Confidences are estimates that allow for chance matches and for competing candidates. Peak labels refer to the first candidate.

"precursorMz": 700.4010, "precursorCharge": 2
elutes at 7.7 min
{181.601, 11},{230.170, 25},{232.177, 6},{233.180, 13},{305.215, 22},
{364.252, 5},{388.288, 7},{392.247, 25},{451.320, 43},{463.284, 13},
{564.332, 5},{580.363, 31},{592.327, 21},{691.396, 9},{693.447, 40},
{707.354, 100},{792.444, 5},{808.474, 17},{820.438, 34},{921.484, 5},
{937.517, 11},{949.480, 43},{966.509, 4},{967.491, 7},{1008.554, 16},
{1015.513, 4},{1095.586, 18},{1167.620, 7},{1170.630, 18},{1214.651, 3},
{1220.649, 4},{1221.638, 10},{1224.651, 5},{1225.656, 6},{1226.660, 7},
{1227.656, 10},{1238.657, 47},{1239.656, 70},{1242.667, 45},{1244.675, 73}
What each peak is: 451.320: y_1 +K(+304.21), 580.363: y_2 +E, 693.447: y_3 +L, 808.474: y_4 +D, 937.517: y_5 +E, 1008.554: y_6 +A, 392.247: b_1 +(+304.21)-S, 463.284: b_2 +A, 592.327: b_3 +E, 707.354: b_4 +D, 820.438: b_5 +L, 949.480: b_6 +E, 364.252: a_1, 564.332: a_3, 792.444: a_5, 921.484: a_6, 691.396: precursor-H2O(2+), 305.215: tag ion
Likeliest peptide: (+304.21)-SAEDLEK(+304.21)
How sure: confident
Modified residues: a TMTpro tag on the N-terminus and a TMTpro tag on K7; Chemical formula: C48[13C]14H104N10[15N]4O21; Mass error: +1.6 ppm; Backbone bonds with an ion: 6 of 6; Precursor neutral mass: 1398.787 Da; Order taken from the database: none

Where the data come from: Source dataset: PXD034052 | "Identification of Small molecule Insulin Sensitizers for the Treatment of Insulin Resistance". Species of origin: Mus musculus. The sample: multiplex: pooled TMTpro-16plex channels of mixed experimental conditions. The peptides result from digestion with trypsin. Which instrument and fragmentation? Orbitrap Eclipse and HCD.